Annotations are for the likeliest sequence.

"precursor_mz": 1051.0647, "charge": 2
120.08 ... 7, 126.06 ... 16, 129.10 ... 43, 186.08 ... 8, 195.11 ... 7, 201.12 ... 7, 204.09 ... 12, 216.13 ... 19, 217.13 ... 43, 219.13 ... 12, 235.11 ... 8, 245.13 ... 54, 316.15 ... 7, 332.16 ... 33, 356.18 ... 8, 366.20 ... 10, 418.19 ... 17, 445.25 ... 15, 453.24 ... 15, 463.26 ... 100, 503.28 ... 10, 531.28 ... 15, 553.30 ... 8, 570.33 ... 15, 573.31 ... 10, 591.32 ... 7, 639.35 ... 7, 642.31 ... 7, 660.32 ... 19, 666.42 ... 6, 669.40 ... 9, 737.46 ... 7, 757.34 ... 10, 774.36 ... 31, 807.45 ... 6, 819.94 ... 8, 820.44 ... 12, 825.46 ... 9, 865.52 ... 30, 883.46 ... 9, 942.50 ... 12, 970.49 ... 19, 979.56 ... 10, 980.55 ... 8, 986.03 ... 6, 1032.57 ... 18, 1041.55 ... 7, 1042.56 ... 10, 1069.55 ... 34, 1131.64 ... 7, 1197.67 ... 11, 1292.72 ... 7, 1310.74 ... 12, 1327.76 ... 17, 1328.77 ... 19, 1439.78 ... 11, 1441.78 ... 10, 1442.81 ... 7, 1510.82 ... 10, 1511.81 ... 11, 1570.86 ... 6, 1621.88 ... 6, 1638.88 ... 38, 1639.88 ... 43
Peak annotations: 120.08 [imm F] | 201.12 [y2-H2O] | 216.13 [b2] | 217.13 [int PF-CO] | 219.13 [y2] | 235.11 [int FS] | 245.13 [int PF] | 316.15 [int SDI] | 332.16 [int PFS] | 366.20 [y3] | 418.19 [b4] | 445.25 [y4-H2O] | 463.26 [y4] | 503.28 [a5] | 531.28 [b5] | 573.31 [y5-H2O] | 591.32 [y5] | 642.31 [b6-H2O] | 660.32 [b6] | 666.42 [int PVVKIE] | 757.34 [b7-NH3] | 774.36 [b7] | 819.94 [b15²⁺] | 820.44 [b15²⁺ isotope] | 970.49 [b9] | 1032.57 [y9] | 1042.56 [precursor-NH3²⁺] | 1069.55 [b10] | 1131.64 [y10] | 1292.72 [b12-H2O] | 1310.74 [b12] | 1327.76 [y12] | 1328.77 [y12 isotope] | 1439.78 [b13] | 1510.82 [b14] | 1570.86 [y14] | 1638.88 [b15] | 1639.88 [b15 isotope]
Candidates:
1. SKSDIENPVVKIEAQPFSL	0.99
Modifications: none | Error: +2.2 ppm | Intensity explained: 71% | Backbone bonds with an ion: 13 of 18 | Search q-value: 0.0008 | Species: Diaphorina citri | Residues the ladder does not order: S1-K2, S3-D4, P8-V9, K11-I12, S18-L19

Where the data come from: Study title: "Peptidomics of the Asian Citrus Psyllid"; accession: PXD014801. This sample is of Diaphorina citri origin. Enzyme: none (no digestion step). The instrument was Orbitrap Fusion Lumos.